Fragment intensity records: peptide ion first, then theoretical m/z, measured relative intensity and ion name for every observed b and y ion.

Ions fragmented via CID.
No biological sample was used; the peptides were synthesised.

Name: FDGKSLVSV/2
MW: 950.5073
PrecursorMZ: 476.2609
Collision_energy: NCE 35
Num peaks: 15
205.1183 62 y2
263.1026 31 b2
304.1867 6 y3
320.1241 1 b3
374.2054 2 b7^2+
417.2708 19 y4
448.2191 4 b4
504.3028 3 y5
535.2511 2 b5
632.3978 2 y6
648.3351 11 b6
689.4192 65 y7
747.4036 100 b7
804.4462 10 y8
834.4356 28 b8

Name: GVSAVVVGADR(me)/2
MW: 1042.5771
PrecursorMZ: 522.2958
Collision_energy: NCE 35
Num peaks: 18
189.1346 3 y1
244.1292 1 b3
304.1616 9 y2
315.1663 5 b4
375.1987 27 y3
414.2347 35 b5
432.2201 100 y4
444.2509 11 y9^2+
513.3031 71 b6
531.2885 47 y5
612.3715 84 b7
630.3569 53 y6
669.3930 24 b8
729.4254 16 y7
740.4301 10 b9
800.4625 3 y8
855.4570 3 b10
887.4945 9 y9

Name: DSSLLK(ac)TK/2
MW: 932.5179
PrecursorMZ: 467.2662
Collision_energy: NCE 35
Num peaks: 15
147.1128 3 y1
203.0663 19 b2
248.1605 24 y2
290.0983 8 b3
322.7207 2 y5^2+
366.2367 10 y6^2+
403.1823 21 b4
409.7527 6 y7^2+
418.2660 66 y3
516.2664 28 b5
531.3501 100 y4
644.4341 33 y5
686.3719 19 b6
731.4662 62 y6
787.4196 9 b7

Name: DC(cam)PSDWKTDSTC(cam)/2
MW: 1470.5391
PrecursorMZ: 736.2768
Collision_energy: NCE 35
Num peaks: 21
276.0649 14 b2
280.0962 3 y2
367.1282 2 y3
460.1497 2 b4
575.1766 6 b5
583.2028 5 y5
596.7324 1 b10^2+
598.7480 100 y10^2+
647.2562 3 b11^2+
678.7634 20 y11^2+
711.2978 11 y6
761.2559 7 b6
889.3509 2 b7
897.3771 15 y7
990.3986 3 b8
1012.4041 7 y8
1099.4360 3 y9
1105.4255 5 b9
1192.4575 4 b10
1196.4888 61 y10
1293.5052 10 b11

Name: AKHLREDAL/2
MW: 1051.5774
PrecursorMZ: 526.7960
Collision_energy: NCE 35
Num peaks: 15
200.1394 11 b2
203.1390 2 y2
337.1983 3 b3
425.7301 36 b7^2+
427.2299 100 y7^2+
447.2086 5 y4
450.2823 7 b4
461.2487 45 b8^2+
491.2774 8 y8^2+
603.3097 8 y5
606.3834 3 b5
716.3937 27 y6
735.4260 2 b6
850.4530 3 b7
853.4526 65 y7

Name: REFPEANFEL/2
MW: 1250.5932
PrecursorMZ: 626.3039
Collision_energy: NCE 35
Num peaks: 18
261.1445 6 y2
286.1510 2 b2
365.6796 1 b6^2+
408.2129 9 y3
422.7010 2 b7^2+
433.2194 22 b3
496.2352 37 b8^2+
522.2559 5 y4
530.2722 1 b4
560.7565 100 b9^2+
593.2930 5 y5
659.3148 9 b5
730.3519 10 b6
819.3883 15 y7
844.3948 22 b7
966.4567 2 y8
991.4632 28 b8
1120.5059 8 b9

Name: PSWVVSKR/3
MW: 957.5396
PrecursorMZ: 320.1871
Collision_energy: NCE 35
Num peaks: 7
185.0921 100 b2
387.7347 12 y6^2+
390.2459 29 y3
431.2507 53 y7^2+
470.2398 12 b4
489.3144 12 y4
588.3828 6 y5

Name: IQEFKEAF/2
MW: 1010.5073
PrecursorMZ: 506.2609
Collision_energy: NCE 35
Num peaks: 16
166.0863 86 y1
237.1234 20 y2
242.1499 18 b2
323.6816 3 b5^2+
366.1660 9 y3
371.1925 8 b3
385.6896 25 y6^2+
388.2029 2 b6^2+
423.7214 43 b7^2+
449.7189 3 y7^2+
494.2609 100 y4
641.3293 80 y5
646.3559 2 b5
770.3719 68 y6
775.3985 5 b6
846.4356 29 b7

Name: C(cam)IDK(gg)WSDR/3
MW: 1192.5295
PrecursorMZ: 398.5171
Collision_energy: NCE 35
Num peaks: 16
175.1190 9 y1
189.0926 3 y3^2+
274.1220 25 b2
282.1323 9 y4^2+
290.1459 12 y2
316.1471 18 b4^2+
377.1779 100 y3
389.1489 26 b3
403.2012 7 y5^2+
409.1867 29 b5^2+
452.7027 7 b6^2+
460.7147 36 y6^2+
510.2162 100 b7^2+
517.2567 9 y7^2+
563.2573 25 y4
631.2868 6 b4

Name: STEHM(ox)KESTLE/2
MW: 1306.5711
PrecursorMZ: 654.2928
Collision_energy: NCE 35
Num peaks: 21
261.1445 9 y2
362.1922 2 y3
427.2022 3 y7^2+
449.2242 2 y4
455.1885 17 b4
473.7004 3 b8^2+
495.7317 35 y8^2+
524.2242 9 b9^2+
560.2530 9 y9^2+
578.2668 5 y5
580.7662 100 b10^2+
602.2239 21 b5
610.7768 11 y10^2+
706.3618 12 y6
730.3188 8 b6
853.3972 14 y7
859.3615 6 b7
946.3935 6 b8
990.4561 8 y8
1047.4412 9 b9
1160.5253 5 b10

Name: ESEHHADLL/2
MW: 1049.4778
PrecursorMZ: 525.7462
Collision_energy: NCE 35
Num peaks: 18
217.0819 10 b2
242.0953 3 b4^2+
245.1860 12 y2
353.1876 64 y6^2+
360.2129 3 y3
403.6568 19 b7^2+
431.2500 3 y4
460.1989 100 b8^2+
461.2249 22 y8^2+
483.1834 3 b4
568.3090 3 y5
620.2423 3 b5
691.2794 5 b6
705.3679 5 y6
806.3064 16 b7
834.4105 9 y7
919.3904 10 b8
921.4424 3 y8

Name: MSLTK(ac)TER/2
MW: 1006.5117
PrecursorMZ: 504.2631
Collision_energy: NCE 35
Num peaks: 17
175.1190 6 y1
219.0798 20 b2
302.1622 1 b5^2+
304.1616 13 y2
332.1638 9 b3
338.6848 3 y5^2+
395.2269 74 y6^2+
405.2092 42 y3
433.2115 15 b4
438.7429 8 y7^2+
575.3148 47 y4
603.3171 10 b5
676.3624 100 y5
704.3647 4 b6
789.4465 79 y6
833.4073 5 b7
876.4785 56 y7